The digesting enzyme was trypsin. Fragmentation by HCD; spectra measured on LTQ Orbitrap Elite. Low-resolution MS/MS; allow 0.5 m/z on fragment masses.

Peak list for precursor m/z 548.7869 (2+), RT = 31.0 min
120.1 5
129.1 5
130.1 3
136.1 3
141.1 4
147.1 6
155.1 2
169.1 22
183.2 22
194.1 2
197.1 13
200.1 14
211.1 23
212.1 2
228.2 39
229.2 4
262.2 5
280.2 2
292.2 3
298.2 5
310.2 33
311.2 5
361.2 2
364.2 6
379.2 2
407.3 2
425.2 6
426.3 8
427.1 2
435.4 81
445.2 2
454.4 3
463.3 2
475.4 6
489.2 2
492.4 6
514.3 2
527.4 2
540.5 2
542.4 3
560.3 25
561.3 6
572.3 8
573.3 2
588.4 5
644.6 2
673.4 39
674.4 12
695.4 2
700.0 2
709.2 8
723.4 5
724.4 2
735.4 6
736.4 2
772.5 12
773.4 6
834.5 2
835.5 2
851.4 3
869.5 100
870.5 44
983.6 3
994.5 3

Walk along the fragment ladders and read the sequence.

Precursor neutral mass is 1095.559 Da (m/z 548.7869, charge state 2+).

y series read C-terminus first; origin at water plus a proton (19.018):
y1 147.1: +128.1 = K/Q
y2 310.2: +163.1 = Y
y3 425.2: +115.0 = D
y4 572.3: +147.1 = F
y5 673.4: +101.1 = T
y6 772.5: +99.1 = V
y7 869.5: +97.0 = P
y8 983.6: +114.1 = N
What remains between the final y ion and the whole peptide (MH+)? 113.0 = L/I

The peptide that matches is LNPVTFDYK, with a calculated mass of 1095.560 Da. The masses do not tell L from I or K from Q, so that choice is not read from the ladders.

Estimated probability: 99%
What each peak is: [(120.1, "immonium F"), (129.1, "y1-H2O"), (136.1, "immonium Y"), (147.1, "y1"), (200.1, "a2"), (211.1, "b2-NH3"), (228.2, "b2"), (292.2, "y2-H2O"), (310.2, "y2"), (425.2, "y3"), (426.3, "y7-H2O^2"), (435.4, "y7^2"), (492.4, "y8^2"), (572.3, "y4"), (573.3, "y4 13C"), (673.4, "y5"), (674.4, "y5 13C"), (772.5, "y6"), (773.4, "y6 13C"), (851.4, "y7-H2O"), (869.5, "y7"), (870.5, "y7 13C"), (983.6, "y8")]